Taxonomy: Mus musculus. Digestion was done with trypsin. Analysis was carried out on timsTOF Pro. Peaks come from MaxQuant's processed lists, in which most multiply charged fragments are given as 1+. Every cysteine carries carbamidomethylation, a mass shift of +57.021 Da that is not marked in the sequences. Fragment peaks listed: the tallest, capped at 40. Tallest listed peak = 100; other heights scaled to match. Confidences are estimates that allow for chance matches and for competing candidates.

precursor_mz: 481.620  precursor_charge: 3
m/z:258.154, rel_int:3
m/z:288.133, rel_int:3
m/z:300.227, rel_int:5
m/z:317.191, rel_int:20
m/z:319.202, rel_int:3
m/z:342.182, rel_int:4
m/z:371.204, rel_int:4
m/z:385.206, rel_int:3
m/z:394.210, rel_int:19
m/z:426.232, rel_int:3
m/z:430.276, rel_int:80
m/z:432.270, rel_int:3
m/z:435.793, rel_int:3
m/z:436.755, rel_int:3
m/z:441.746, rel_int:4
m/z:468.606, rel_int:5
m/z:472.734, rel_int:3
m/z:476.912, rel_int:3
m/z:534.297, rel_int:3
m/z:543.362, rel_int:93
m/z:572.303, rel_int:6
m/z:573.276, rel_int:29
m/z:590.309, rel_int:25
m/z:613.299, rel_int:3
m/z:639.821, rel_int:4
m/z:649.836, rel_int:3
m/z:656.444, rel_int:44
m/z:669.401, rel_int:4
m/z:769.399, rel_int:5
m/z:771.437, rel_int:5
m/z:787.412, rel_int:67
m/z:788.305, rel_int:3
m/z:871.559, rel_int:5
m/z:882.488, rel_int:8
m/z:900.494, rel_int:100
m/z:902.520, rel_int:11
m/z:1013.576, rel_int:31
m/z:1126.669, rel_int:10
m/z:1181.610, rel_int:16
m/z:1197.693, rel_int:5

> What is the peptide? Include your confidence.
RTWEK(+86.04)LLLAAR
Assignment confidence: 0.90
Runners-up: -

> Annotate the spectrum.
b6 900.494 | y5 543.362 | y4 430.276 | b5 787.412 | y6 656.444 | b7 1013.576 | b4 573.276 | y3 317.191 | b5^2 394.210 | b8 1126.669 | b6-H2O 882.488 | b9 1197.693 | b5-H2O 769.399 | b6-H2O^2 441.746 | b3-H2O 426.232 | b5-H2O^2 385.206 | y7^2 435.793 | internal TW 288.133 | b2 258.154

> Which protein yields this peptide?
Small ribosomal subunit protein uS2 (Rpsa, P14206), residues 53 to 63.

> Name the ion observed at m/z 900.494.
m/z 900.494: b6, the first 6 residues (RTWEKL), charge 1+.

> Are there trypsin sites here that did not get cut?
Missed cleavages: 1; C-terminal to R1.

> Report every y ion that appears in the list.
y3, y4, y5, y6 and y7.